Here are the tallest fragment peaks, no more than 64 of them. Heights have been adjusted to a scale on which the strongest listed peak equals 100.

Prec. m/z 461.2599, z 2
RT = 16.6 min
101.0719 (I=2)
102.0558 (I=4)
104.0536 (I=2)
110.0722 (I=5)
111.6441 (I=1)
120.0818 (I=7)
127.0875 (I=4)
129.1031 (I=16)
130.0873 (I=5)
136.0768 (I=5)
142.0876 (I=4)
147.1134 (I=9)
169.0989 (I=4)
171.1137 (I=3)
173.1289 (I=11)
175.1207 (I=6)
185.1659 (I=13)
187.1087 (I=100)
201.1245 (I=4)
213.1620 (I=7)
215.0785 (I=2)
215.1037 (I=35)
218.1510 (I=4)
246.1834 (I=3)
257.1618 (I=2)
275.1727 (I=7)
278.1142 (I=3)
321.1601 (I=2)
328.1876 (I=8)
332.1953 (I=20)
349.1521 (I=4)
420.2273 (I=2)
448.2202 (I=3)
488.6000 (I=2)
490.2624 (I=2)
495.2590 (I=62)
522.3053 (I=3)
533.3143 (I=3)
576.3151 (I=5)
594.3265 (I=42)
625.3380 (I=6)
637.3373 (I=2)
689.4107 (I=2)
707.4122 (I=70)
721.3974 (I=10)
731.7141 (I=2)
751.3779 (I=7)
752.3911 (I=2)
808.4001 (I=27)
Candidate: DVLVYGGAK
ID confidence: very high
Modifications: none
Chemical formula: C42H68N10O13
Mass error: +9.2 ppm
Intensity explained: 75%
Bonds covered: 7 of 8
From protein: Formate--tetrahydrofolate ligase (fhs, A0A8S0VVP6)
Species: Acididesulfobacillus acetoxydans
Precursor neutral mass: 920.505 Da
Interpreted peaks:
129.10,y1-H2O
130.09,y1-NH3
136.08,imm(Y)
147.11,y1
185.17,VL-CO internal
187.11,a2
201.12,y2-NH3
213.16,VL internal
215.10,b2
218.15,y2
257.16,y3-H2O
275.17,y3
278.11,YGG internal
328.19,b3
332.20,y4
349.15,YGGA internal
495.26,y5
594.33,y6
707.41,y7

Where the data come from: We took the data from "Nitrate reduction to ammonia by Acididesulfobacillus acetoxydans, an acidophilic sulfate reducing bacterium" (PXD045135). The biological source of the sample is Acididesulfobacillus acetoxydans. Recorded for this sample: strain: DSM 29876; material: cells; medium: anoxic basal medium with glycerol and yeast extract; time: mid-exponential phase; treatment: sulfate as electron acceptor (20 mM sulfate). Enzyme used for proteolysis: trypsin. How were the spectra acquired? On Orbitrap Exploris 480, using HCD.